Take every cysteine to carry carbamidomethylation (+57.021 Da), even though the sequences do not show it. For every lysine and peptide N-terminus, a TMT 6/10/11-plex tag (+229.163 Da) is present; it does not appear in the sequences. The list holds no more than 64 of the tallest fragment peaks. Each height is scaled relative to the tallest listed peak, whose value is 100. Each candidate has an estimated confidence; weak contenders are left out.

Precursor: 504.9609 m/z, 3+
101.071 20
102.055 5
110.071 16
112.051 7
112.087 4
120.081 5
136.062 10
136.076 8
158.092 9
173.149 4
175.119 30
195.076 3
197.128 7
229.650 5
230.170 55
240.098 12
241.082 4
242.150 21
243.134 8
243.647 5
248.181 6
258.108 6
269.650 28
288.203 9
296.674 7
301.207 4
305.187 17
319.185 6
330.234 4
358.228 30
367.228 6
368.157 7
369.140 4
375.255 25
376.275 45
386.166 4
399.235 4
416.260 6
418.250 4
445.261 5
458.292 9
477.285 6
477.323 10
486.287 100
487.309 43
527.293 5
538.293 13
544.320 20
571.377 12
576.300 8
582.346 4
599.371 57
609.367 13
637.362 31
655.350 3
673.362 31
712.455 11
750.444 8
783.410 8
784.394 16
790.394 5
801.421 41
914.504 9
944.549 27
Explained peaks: immonium Q (101.07) | immonium E (102.06) | immonium R-NH3 (112.09) | y1-NH3 (158.09) | y1 (175.12) | cleaved tag (230.17) | internal QE-H2O (240.10) | internal QL (242.15) | internal QE (258.11) | y2 (288.20) | a1 (330.23) | b1 (358.23) | internal QEQ-H2O (368.16) | internal QEQ (386.17) | y3-NH3 (399.24) | y3 (416.26) | a2 (458.29) | b2 (486.29) | y4-NH3 (527.29) | y4 (544.32) | a3 (571.38) | b3-NH3 (582.35) | b3 (599.37) | y5-H2O (655.35) | y5 (673.36) | b4 (712.46) | y6-H2O (783.41) | y6-NH3 (784.39) | y6 (801.42) | y7 (914.50)
Suggested sequence: QQLLQEQQLR
Estimated confidence: very high, 99%
Alternatives: none
PTMs: only the fixed ones
Error: -0.9 ppm
Share of listed intensity explained: 58%
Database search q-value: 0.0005
Protein's organism: Homo sapiens
Observed mass: 1511.861 Da

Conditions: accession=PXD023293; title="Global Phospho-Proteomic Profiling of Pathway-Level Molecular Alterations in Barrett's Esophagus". The material is from Homo sapiens. Sample conditions: material: esophageal biopsy; multiplexed: Barrett's esophagus, paired adjacent normal and non-Barrett's control biopsies. The peptides come from proteins digested with trypsin. The spectra were recorded on Q Exactive HF-X. Fragment m/z values are singly charged equivalents where a charge could be assigned, and as recorded otherwise.